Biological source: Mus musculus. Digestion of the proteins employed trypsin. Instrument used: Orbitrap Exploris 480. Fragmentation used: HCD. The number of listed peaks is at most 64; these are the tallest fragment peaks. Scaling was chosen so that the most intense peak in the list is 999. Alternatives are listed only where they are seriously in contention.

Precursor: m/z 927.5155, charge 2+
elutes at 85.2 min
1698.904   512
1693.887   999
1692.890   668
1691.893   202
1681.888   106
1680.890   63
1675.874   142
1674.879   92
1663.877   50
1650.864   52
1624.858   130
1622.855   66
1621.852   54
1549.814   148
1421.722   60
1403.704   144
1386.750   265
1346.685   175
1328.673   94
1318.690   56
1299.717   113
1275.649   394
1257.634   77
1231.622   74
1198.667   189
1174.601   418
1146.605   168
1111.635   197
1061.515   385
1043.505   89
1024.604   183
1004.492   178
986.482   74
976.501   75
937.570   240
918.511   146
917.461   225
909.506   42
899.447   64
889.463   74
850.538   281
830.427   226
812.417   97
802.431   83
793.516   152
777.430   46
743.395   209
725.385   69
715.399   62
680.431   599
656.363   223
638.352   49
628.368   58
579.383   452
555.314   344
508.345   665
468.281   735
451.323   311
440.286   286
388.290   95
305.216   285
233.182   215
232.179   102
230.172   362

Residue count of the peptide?
The peptide is 13 residues long.

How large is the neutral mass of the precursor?
M = (m/z − 1.00728) × 2 = 1853.016 Da.

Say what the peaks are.
y1 (451.323); y2 (508.345); y3 (579.383); y4 (680.431); y5 (793.516); y6 (850.538); y7 (937.570); y8 (1024.604); y9 (1111.635); y10 (1198.667); y11 (1299.717); y12 (1386.750); b1 (468.281); b2 (555.314); b3 (656.363); b4 (743.395); b5 (830.427); b6 (917.461); b7 (1004.492); b8 (1061.515); b9 (1174.601); b10 (1275.649); b11 (1346.685); b12 (1403.704); b3-H2O (638.352); b4-H2O (725.385); b5-H2O (812.417); b6-H2O (899.447); b7-H2O (986.482); b8-H2O (1043.505); b10-H2O (1257.634); b11-H2O (1328.673); a1 (440.286); a3 (628.368); a4 (715.399); a5 (802.431); a6 (889.463); a7 (976.501); a9 (1146.605); a11 (1318.690); p-H2O^2 (918.511); cleaved tag (305.216)

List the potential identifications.
1) (tmtpro)-YSTSSSSGLTAGK(tmtpro) [very strong]

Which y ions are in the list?
y1, y2, y3, y4, y5, y6, y7, y8, y9, y10, y11 and y12.

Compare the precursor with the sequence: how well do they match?
Using the theoretical m/z of 927.5087, one obtains an error of +7.4 ppm.

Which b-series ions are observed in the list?
b1, b2, b3, b4, b5, b6, b7, b8, b9, b10, b11 and b12.